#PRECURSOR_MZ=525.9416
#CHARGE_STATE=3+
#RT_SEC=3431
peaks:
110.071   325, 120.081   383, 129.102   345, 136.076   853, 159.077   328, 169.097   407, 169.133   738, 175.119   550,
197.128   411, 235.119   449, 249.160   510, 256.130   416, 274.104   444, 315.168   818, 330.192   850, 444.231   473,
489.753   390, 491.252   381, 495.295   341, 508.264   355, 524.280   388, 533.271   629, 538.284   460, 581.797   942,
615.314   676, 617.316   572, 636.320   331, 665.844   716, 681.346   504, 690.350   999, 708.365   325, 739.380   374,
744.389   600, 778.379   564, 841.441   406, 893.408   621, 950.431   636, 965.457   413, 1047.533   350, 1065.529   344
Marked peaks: y4 (315.168), y7 (636.320), y13++ (690.350), b2 (197.128), y13-H2O++ (681.346), a2 (169.133), SPA internal (256.130), PRPYVM internal (744.389), H immonium (110.071), Y immonium (136.076)
Top hit: VPPRPYVMPHSPAAG
Probability: 0.60
Other contenders: anything else (0.40)
Observed mass: 1574.803 Da
Likely interfering peptide: TGDYGTYFK, 2+, precursor 526.24. Ions: b2 (159.077), b3 (274.104), y5 (615.314), y6 (778.379), y7 (893.408), y8 (950.431)

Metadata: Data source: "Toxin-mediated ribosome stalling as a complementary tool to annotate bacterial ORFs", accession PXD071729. Source species: Mycobacterium tuberculosis H37Rv. Proteolytic enzyme: trypsin. Which instrument? Orbitrap Eclipse.